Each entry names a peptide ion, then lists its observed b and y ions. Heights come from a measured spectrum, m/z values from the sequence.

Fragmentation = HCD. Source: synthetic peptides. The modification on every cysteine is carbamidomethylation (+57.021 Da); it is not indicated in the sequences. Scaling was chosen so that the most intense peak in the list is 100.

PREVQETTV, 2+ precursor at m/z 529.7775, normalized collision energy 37
mz 118.086 abund 35.01 <y1>; mz 219.134 abund 77.98 <y2>; mz 241.640 abund 5.00 <b4^2+>; mz 254.161 abund 27.00 <b2>;
mz 305.669 abund 33.01 <b5^2+>; mz 370.190 abund 9.00 <b6^2+>; mz 383.204 abund 25.00 <b3>; mz 481.251 abund 6.00 <y8^2+>;
mz 482.272 abund 64.99 <b4>; mz 610.331 abund 100.00 <b5>; mz 739.373 abund 99.02 <b6>; mz 840.421 abund 23.00 <b7>;
mz 941.469 abund 6.00 <b8>

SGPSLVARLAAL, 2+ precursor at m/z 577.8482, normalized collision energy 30
mz 132.102 abund 15.00 <y1>; mz 145.061 abund 3.00 <b2>; mz 203.139 abund 28.00 <y2>; mz 242.114 abund 7.00 <b3>;
mz 274.176 abund 3.00 <y3>; mz 329.146 abund 8.00 <b4>; mz 384.722 abund 7.00 <b8^2+>; mz 387.260 abund 1.00 <y4>;
mz 441.264 abund 8.00 <b9^2+>; mz 442.230 abund 13.00 <b5>; mz 476.782 abund 10.00 <b10^2+>; mz 505.821 abund 64.99 <y10^2+>;
mz 512.301 abund 5.00 <b11^2+>; mz 534.332 abund 2.00 <y11^2+>; mz 541.298 abund 5.00 <b6>; mz 543.361 abund 13.00 <y5>;
mz 612.335 abund 2.00 <b7>; mz 614.398 abund 58.98 <y6>; mz 713.467 abund 100.00 <y7>; mz 768.436 abund 8.00 <b8>;
mz 826.551 abund 34.01 <y8>; mz 881.520 abund 8.00 <b9>; mz 913.583 abund 29.00 <y9>; mz 952.557 abund 21.00 <b10>;
mz 1010.636 abund 4.00 <y10>; mz 1023.595 abund 10.00 <b11>

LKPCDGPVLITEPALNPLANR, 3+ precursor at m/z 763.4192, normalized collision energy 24
mz 242.186 abund 9.00 <b2>; mz 285.672 abund 3.00 <y5^2+>; mz 289.162 abund 2.00 <y2>; mz 342.693 abund 2.00 <y6^2+>;
mz 360.199 abund 3.00 <y3>; mz 434.223 abund 2.00 <b8^2+>; mz 473.283 abund 1.00 <y4>; mz 483.280 abund 64.99 <y9^2+>;
mz 490.765 abund 8.00 <b9^2+>; mz 547.307 abund 5.00 <b10^2+>; mz 547.801 abund 5.00 <y10^2+>; mz 570.336 abund 28.00 <y5>;
mz 597.831 abund 7.00 <b11^2+>; mz 598.325 abund 7.00 <y11^2+>; mz 614.297 abund 2.00 <b5>; mz 654.867 abund 2.00 <y12^2+>;
mz 662.352 abund 7.00 <b12^2+>; mz 684.379 abund 21.00 <y6>; mz 710.879 abund 1.00 <b13^2+>; mz 746.397 abund 3.00 <b14^2+>;
mz 797.463 abund 10.00 <y7>; mz 802.939 abund 2.00 <b15^2+>; mz 859.961 abund 3.00 <b16^2+>; mz 867.439 abund 12.00 <b8>;
mz 868.500 abund 4.00 <y8>; mz 965.553 abund 100.00 <y9>; mz 980.523 abund 21.00 <b9>; mz 1024.036 abund 3.00 <y19^2+>;
mz 1093.607 abund 11.00 <b10>; mz 1094.595 abund 16.00 <y10>; mz 1194.655 abund 4.00 <b11>; mz 1195.643 abund 16.00 <y11>;
mz 1308.727 abund 1.00 <y12>; mz 1323.698 abund 17.00 <b12>

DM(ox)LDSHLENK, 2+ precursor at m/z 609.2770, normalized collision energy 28
mz 147.113 abund 16.00 <y1>; mz 261.156 abund 54.00 <y2>; mz 263.070 abund 100.00 <b2>; mz 358.139 abund 2.00 <b6^2+>;
mz 364.190 abund 2.00 <y6^2+>; mz 376.154 abund 13.00 <b3>; mz 390.198 abund 23.00 <y3>; mz 421.704 abund 3.00 <y7^2+>;
mz 478.246 abund 18.01 <y8^2+>; mz 491.181 abund 10.00 <b4>; mz 503.282 abund 22.00 <y4>; mz 536.224 abund 1.00 <b9^2+>;
mz 551.763 abund 28.00 <y9^2+>; mz 578.213 abund 3.00 <b5>; mz 640.341 abund 15.00 <y5>; mz 715.272 abund 10.00 <b6>;
mz 727.373 abund 34.01 <y6>; mz 828.356 abund 12.00 <b7>; mz 842.400 abund 54.00 <y7>; mz 955.484 abund 56.98 <y8>;
mz 957.398 abund 21.00 <b8>; mz 1071.441 abund 8.00 <b9>

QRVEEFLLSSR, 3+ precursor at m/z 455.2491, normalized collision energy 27
mz 175.119 abund 6.00 <y1>; mz 231.637 abund 6.00 <y4^2+>; mz 262.151 abund 5.00 <y2>; mz 288.179 abund 2.00 <y5^2+>;
mz 321.664 abund 5.00 <b5^2+>; mz 349.183 abund 56.01 <y3>; mz 395.198 abund 5.00 <b6^2+>; mz 451.740 abund 3.00 <b7^2+>;
mz 462.267 abund 100.00 <y4>; mz 513.278 abund 6.00 <b4>; mz 575.351 abund 27.00 <y5>; mz 642.321 abund 41.99 <b5>;
mz 722.420 abund 5.00 <y6>; mz 789.389 abund 50.00 <b6>; mz 902.473 abund 17.00 <b7>

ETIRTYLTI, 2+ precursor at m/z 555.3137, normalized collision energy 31
mz 132.102 abund 62.06 <y1>; mz 233.150 abund 73.58 <y2>; mz 601.330 abund 8.04 <b5>; mz 764.394 abund 49.41 <b6>;
mz 877.478 abund 100.00 <b7>; mz 879.530 abund 12.65 <y7>; mz 978.525 abund 50.59 <b8>